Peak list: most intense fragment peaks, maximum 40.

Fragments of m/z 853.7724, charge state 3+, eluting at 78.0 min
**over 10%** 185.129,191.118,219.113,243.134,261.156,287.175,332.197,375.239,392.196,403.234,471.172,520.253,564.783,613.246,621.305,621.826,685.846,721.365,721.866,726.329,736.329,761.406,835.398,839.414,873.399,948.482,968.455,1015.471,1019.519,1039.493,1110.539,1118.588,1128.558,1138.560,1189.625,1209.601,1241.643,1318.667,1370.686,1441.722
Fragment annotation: y2 +NK 261.156, y3 +M 392.196, y4 +Q 520.253, y5 +T 621.305, y6 +D 736.329, y7 +V 835.398, y8 +L 948.482, y9 +A 1019.519, y10 +V 1118.588, y11 +A 1189.625, y12 +E 1318.667, b2 +FA 219.113, b3 +I 332.197, b4 +A 403.234, b8 873.399, b10 +AA 1015.471, b11 +L 1128.558, b12 +L 1241.643, b13 +E 1370.686, b14 +A 1441.722, b11-H2O 1110.539, a2 191.118, a4 375.239, int AI 185.129, int LE 243.134, int PEN[Deamidated]E 471.172, int PEN[Deamidated]EAA 613.246
Matches: {"FAIAPEN[Deamidated]EAALLEAVALVDTQMNK": 0.90}
Calculated mass: 2558.2938 Da
Precursor mass error: +0.6 ppm
Bonds covered: 17 of 23
Protein match: Cell division protein ZapA (H16_A2974, Q0K7H1)
Species: Cupriavidus necator
Precursor neutral mass: 2558.295 Da
Stretches of unproven order: F1-A2, P5-E8, N23-K24

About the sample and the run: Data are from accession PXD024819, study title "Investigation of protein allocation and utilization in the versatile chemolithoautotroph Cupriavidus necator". The material is from Cupriavidus necator H16. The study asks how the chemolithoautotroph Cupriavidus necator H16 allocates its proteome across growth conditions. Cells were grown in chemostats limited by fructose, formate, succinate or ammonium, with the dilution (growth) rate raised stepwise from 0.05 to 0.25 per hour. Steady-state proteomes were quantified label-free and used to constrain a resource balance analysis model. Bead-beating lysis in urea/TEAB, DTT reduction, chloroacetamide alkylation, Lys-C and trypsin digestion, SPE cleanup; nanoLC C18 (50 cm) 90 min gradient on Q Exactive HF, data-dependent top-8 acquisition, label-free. The sample: strain: H16 (DSM 428); genome: GCA_000009285.2; material: whole cells; setting: chemostat steady state; medium: minimal medium, ammonium limitation (fructose carbon source); dilution rate: 0.20 per hour. Proteins were digested with trypsin. Acquired on Q Exactive HF with HCD.